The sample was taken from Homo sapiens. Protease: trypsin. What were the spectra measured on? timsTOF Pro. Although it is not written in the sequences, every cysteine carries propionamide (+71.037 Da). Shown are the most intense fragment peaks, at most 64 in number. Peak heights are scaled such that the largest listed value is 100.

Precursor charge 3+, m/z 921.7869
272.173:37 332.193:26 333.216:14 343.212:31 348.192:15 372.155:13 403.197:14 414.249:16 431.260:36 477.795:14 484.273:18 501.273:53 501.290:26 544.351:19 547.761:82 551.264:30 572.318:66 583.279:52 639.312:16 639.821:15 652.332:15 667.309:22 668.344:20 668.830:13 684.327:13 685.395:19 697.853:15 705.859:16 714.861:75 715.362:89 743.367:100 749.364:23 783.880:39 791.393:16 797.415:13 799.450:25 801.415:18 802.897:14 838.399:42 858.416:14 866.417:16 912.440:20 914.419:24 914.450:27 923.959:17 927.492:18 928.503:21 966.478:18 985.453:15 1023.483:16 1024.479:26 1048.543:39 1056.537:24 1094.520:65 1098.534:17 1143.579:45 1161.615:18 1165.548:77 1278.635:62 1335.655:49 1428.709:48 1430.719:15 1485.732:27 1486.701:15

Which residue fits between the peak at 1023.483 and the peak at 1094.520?
Peak-to-peak difference 71.037; matches alanine (A), residue mass 71.037.

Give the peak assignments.
272.173 [y2] | 343.212 [y3] | 414.249 [y4] | 501.273 [y5] | 572.318 [y6] | 685.395 [y7] | 799.450 [y8] | 927.492 [y9] | 1056.537 [y10] | 1143.579 [y11] | 1428.709 [y14] | 714.861 [y14++] | 1485.732 [y15] | 743.367 [y15++] | 652.332 [b7] | 838.399 [b9] | 1023.483 [b11] | 1094.520 [b12] | 1165.548 [b13] | 1278.635 [b14] | 1335.655 [b15] | 705.859 [y14-H2O++] | 791.393 [y16-NH3++] | 372.155 [int(EQN)] | 715.362 [y14++ isotope] | 928.503 [y9 isotope]

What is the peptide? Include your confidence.
LPSGPAEGEGQAALGPSTSEQNLASAAPR
Confidence: 99%
Probable second peptide in the scan: YLAGCGLQSCQMLVSK, 2+, precursor 921.96. Ions: 333.216 [y3] | 348.192 [b3] | 749.364 [b7] | 966.478 [y8]